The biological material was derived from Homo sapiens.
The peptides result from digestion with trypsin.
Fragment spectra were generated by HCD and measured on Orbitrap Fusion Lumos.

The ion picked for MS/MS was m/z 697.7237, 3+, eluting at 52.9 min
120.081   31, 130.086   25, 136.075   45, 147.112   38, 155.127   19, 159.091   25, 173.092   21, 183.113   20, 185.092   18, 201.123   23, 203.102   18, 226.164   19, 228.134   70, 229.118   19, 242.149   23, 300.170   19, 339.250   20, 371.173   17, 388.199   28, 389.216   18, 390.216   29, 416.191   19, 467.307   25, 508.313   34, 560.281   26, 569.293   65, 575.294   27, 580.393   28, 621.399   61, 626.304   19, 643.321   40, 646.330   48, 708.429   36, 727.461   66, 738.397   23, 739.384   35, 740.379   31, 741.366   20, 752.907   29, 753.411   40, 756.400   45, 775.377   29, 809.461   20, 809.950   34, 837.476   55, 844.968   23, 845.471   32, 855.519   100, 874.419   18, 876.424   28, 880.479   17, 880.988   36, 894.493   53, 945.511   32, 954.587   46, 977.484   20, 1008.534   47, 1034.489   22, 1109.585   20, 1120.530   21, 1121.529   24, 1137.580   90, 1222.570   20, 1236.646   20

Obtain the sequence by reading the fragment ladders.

For the precursor at m/z 697.7237 in charge state 3+, the neutral mass is 2090.149 Da.

y series, read from the C-terminus, beginning at water plus a proton (19.018):
y1 155.127: +136.109 = K(+8.01)
y2 226.164: +71.037 = A
y3 339.250: +113.086 = L/I
y4 467.307: +128.057 = Q
y5 580.393: +113.086 = L/I
y6 727.461: +147.068 = F
y7 855.519: +128.058 = Q
y8 954.587: +99.068 = V
Subtract the last y ion from the whole peptide (MH+): 1136.57 = a gap, not read here

Starting from a proton (1.007), the b series reads from the N-terminus:
b ion 508.313: +507.306 = a gap, not read here
b ion 621.399: +113.086 = L/I
b ion 708.429: +87.030 = S
b ion 837.476: +129.047 = E
b ion 894.493: +57.017 = G
b ion 1008.534: +114.041 = N
b ion 1137.580: +129.046 = E
b ion 1236.646: +99.066 = V

These steps get as far as <507.306>LSEGNEVQFLQLAK(+8.01), leaving the gaps open. L = Leu or Ile.

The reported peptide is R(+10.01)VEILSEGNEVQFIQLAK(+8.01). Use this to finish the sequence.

507.306 Da is R(+10.01)VEI, whose residues add up to 507.304.
Its calculated mass is 2090.149 Da, and the precursor gives 2090.149.

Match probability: 99%
Annotation: 155.127 [y1 +K(+8.01)] | 226.164 [y2 +A] | 339.250 [y3 +L] | 467.307 [y4 +Q] | 580.393 [y5 +I] | 727.461 [y6 +F] | 855.519 [y7 +Q] | 954.587 [y8 +V] | 508.313 [b4] | 621.399 [b5 +L] | 708.429 [b6 +S] | 837.476 [b7 +E] | 894.493 [b8 +G] | 1008.534 [b9 +N] | 1137.580 [b10 +E] | 569.293 [b10++] | 1236.646 [b11 +V] | 1109.585 [a10] | 183.113 [internal LS-H2O] | 201.123 [internal LS] | 228.134 [internal VQ] | 229.118 [internal VE] | 242.149 [internal IQ] | 389.216 [internal QFI] | 120.081 [imm F]